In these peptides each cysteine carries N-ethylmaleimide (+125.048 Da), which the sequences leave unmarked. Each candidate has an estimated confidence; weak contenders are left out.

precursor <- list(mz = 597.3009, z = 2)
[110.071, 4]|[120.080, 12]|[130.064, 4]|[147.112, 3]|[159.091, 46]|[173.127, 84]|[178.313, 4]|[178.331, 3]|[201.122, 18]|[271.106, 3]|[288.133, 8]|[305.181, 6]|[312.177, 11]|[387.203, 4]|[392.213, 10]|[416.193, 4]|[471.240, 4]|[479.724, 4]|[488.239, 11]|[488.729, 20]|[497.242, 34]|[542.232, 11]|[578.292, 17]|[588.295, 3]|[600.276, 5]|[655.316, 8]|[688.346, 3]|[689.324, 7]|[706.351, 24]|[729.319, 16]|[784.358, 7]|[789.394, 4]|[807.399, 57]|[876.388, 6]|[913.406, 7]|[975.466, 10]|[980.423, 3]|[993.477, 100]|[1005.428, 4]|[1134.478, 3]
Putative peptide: SIWTQWSGTK - almost certain
Mods: none
Error: -0.4 ppm
Cleavages seen: 7 of 9
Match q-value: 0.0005
Order taken from the database: S1-I2, G8-T9
Ion assignments:
[110.071, 4] n/a|[120.080, 12] n/a|[130.064, 4] n/a|[147.112, 3] y1|[159.091, 46] imm(W)|[173.127, 84] a2|[178.313, 4] n/a|[178.331, 3] n/a|[201.122, 18] b2|[271.106, 3] n/a|[288.133, 8] WT internal|[305.181, 6] y3|[312.177, 11] n/a|[387.203, 4] b3|[392.213, 10] y4|[416.193, 4] WTQ internal|[471.240, 4] n/a|[479.724, 4] n/a|[488.239, 11] y8-H2O++|[488.729, 20] y8-NH3++|[497.242, 34] y8++|[542.232, 11] n/a|[578.292, 17] y5|[588.295, 3] p-H2O++|[600.276, 5] n/a|[655.316, 8] n/a|[688.346, 3] y6-H2O|[689.324, 7] y6-NH3|[706.351, 24] y6|[729.319, 16] n/a|[784.358, 7] n/a|[789.394, 4] y7-H2O|[807.399, 57] y7|[876.388, 6] n/a|[913.406, 7] n/a|[975.466, 10] y8-H2O|[980.423, 3] n/a|[993.477, 100] y8|[1005.428, 4] n/a|[1134.478, 3] n/a

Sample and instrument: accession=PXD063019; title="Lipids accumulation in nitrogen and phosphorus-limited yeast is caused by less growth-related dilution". The study's record names Yarrowia lipolytica and Rhodotorula toruloides. Protease for the digest: trypsin. Peptide fragmentation: HCD.